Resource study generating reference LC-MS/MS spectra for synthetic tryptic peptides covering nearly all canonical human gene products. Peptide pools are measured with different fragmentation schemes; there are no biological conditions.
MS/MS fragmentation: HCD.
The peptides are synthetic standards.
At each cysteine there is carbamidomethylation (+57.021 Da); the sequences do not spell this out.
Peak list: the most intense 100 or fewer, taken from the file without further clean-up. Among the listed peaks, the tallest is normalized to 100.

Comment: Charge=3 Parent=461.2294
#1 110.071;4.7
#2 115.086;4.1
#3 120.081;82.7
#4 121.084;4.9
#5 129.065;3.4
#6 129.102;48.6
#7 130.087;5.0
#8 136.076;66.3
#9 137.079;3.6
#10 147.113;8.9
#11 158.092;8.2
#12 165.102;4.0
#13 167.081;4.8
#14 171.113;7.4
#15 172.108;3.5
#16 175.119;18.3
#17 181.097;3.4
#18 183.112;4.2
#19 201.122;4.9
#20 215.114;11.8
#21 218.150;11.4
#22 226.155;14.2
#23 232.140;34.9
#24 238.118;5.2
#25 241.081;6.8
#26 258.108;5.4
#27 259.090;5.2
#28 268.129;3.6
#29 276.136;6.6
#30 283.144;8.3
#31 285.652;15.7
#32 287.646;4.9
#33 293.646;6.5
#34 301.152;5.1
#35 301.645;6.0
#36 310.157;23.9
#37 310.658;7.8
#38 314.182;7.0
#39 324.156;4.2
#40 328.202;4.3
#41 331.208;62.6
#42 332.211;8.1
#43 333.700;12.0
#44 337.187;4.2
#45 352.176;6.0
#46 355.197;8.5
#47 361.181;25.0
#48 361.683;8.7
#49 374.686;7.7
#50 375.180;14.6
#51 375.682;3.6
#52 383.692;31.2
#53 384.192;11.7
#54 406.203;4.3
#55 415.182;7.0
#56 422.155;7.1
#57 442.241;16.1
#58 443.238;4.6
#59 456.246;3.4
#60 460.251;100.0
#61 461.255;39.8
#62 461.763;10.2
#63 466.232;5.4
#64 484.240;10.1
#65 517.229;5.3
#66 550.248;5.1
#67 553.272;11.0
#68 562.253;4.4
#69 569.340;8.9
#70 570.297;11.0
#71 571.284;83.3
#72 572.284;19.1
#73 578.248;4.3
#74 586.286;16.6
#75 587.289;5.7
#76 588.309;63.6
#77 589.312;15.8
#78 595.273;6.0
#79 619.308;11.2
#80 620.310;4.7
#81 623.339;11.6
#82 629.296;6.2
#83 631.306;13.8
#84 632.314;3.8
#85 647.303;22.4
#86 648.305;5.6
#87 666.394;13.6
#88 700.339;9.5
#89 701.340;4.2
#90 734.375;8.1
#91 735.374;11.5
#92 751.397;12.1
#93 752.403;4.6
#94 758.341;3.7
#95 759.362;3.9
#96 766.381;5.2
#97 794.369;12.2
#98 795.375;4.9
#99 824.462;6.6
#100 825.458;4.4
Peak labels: 571.28: y5-17, 120.08: F immonium, 136.08: Y immonium, 588.31: y5, 331.21: y3, 232.14: y2, 647.30: b5, 572.28: y5-17 iso1, 175.12: y1, 442.24: y4-18, 589.31: y5 iso1, 285.65: y5-18^2, 226.16: b2, 794.37: b6, 215.11: y2-17, 735.37: y6, 619.31: a5, 570.30: y5-18, 484.24: b4, 355.20: b3, 158.09: y1-17, 332.21: y3 iso1, 422.16: internal EEY, 314.18: y3-17, 241.08: internal EE-18, 276.14: internal FQ, 629.30: b5-18, 648.31: b5 iso1, 258.11: internal QE, 466.23: b4-18, 517.23: b8-18^2, 766.38: a6, 259.09: internal EE, 550.25: internal KEEY, 121.08: F immonium iso1, 795.38: b6 iso1, 620.31: a5 iso1, 337.19: b3-18, 324.16: b5^2, 137.08: Y immonium iso1, 456.25: a4
Proposed peptides:
  PKEEYFQEVGR	near certain, 99%
Mods: none
Elemental formula: C62H92N16O20
Calculated mass: 1380.6674 Da
Matched intensity: 53%
Observed mass: 1380.666 Da
Residues the ladder does not order: P1-K2, Q7-E8